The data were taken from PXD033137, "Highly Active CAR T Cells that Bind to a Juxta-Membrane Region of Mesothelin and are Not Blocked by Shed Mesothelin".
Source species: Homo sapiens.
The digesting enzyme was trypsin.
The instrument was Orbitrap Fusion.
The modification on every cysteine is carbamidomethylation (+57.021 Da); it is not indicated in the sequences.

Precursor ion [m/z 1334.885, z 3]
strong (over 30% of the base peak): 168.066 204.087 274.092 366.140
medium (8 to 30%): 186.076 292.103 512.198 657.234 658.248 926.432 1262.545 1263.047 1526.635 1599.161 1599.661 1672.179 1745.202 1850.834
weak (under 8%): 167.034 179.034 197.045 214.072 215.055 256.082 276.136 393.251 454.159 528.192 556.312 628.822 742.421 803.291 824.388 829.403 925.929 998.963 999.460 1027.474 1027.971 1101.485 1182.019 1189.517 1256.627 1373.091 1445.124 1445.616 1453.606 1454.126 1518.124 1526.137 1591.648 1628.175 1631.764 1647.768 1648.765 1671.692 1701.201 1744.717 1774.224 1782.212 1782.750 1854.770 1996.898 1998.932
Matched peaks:
393.251  y3 +FVK
556.312  y4 +Y
829.403  y7 +GSE
926.432  y8-NH3
168.066  oxonium HexNAc-2H2O
186.076  oxonium HexNAc-H2O
204.087  oxonium HexNAc
366.140  oxonium HexHexNAc
528.192  oxonium Hex2HexNAc
824.388  Y0²⁺
925.929  Y1²⁺
1027.474  Y2²⁺
1189.517  Y4²⁺
1647.768  Y0
1850.834  Y1
276.136  internal-FQ
1027.971  Y2²⁺ M+1
1648.765  Y0 M+1
Call: LAFQNMNGSEYFVK plus an N-glycan near 2353 Da; its composition is open, taking the precursor as the M+2 isotope peak [90%]
Precursor neutral mass: 4001.633 Da